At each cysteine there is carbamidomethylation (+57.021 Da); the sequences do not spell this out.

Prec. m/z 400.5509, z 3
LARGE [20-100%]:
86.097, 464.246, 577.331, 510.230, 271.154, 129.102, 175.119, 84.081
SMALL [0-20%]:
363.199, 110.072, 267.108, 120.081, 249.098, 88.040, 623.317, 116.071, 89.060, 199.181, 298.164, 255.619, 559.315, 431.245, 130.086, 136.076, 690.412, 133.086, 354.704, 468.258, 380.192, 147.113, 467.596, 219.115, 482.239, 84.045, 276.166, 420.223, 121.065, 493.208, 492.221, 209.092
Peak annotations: 175.119 [y1 +R], 276.166 [y2 +T], 363.199 [y3 +S], 464.246 [y4 +T], 577.331 [y5 +L], 690.412 [y6 +L], 510.230 [b4], 255.619 [b4(2+)], 623.317 [b5 +L], 559.315 [y5-18], 492.221 [b4-18], 493.208 [b4-17], 88.040 [a1], 482.239 [a4], 249.098 [int EH-18], 267.108 [int EH], 380.192 [int EHL], 84.045 [E-18 immonium], 84.081 [K-17 immonium], 86.097 [L/I immonium], 110.072 [H immonium]
Top candidate: DKEHLLTSTR, secure
Chemical formula: C50H86N16O18
Theoretical neutral mass: 1198.6306 Da
Precursor error: +0.2 ppm
Intensity explained: 71%
Bonds covered: 6 of 9
Protein match: Ataxin-7-like protein 1 (ATXN7L1, Q9ULK2)
Location: 350-359
Protein's organism: Homo sapiens
Precursor neutral mass: 1198.631 Da
Residues the ladder does not order: D1-H4

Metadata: The origin of the sample is Homo sapiens. Sample conditions: strain: COLO320. Digested with trypsin. MS2 fragmentation method: HCD.